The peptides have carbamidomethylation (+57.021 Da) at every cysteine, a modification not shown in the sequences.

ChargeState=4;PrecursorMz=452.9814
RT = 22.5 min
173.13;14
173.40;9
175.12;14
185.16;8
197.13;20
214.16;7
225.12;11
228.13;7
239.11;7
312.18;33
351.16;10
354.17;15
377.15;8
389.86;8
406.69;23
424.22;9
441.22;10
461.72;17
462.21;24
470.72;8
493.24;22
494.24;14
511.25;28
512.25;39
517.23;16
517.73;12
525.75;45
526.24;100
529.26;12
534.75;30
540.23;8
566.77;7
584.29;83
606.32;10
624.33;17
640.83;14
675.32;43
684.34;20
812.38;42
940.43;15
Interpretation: QLEASLVQQHYAEHR - high
Theoretical neutral mass: 1807.8965 Da
Precursor error: -0.0 ppm
Explained intensity: 80%
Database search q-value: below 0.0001
Taxon: Ferrimicrobium acidiphilum
Order taken from the database: Q1-A4
Fragment ions:
173.13;14 [none]
173.40;9 [none]
175.12;14 [y1]
185.16;8 [none]
197.13;20 [none]
214.16;7 [a2]
225.12;11 [b2-NH3]
228.13;7 [int(VQ)]
239.11;7 [none]
312.18;33 [y2]
351.16;10 [none]
354.17;15 [b3-NH3]
377.15;8 [none]
389.86;8 [y9(3+)]
406.69;23 [y6(2+)]
424.22;9 [b4-H2O]
441.22;10 [y3]
461.72;17 [y7-H2O(2+)]
462.21;24 [y7-NH3(2+)]
470.72;8 [y7(2+)]
493.24;22 [none]
494.24;14 [none]
511.25;28 [b5-H2O]
512.25;39 [y4]
517.23;16 [none]
517.73;12 [none]
525.75;45 [y8-H2O(2+)]
526.24;100 [y8-NH3(2+)]
529.26;12 [b5]
534.75;30 [y8(2+)]
540.23;8 [none]
566.77;7 [none]
584.29;83 [y9(2+)]
606.32;10 [none]
624.33;17 [b6-H2O]
640.83;14 [y10(2+)]
675.32;43 [y5]
684.34;20 [y11(2+)]
812.38;42 [y6]
940.43;15 [y7]

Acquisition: The sample was prepared from Ferrimicrobium acidiphilum DSM 19497. The sample: strain: DSM 19497; material: cells. Proteolysis: trypsin. The instrument was Orbitrap Fusion, and the fragmentation method was HCD.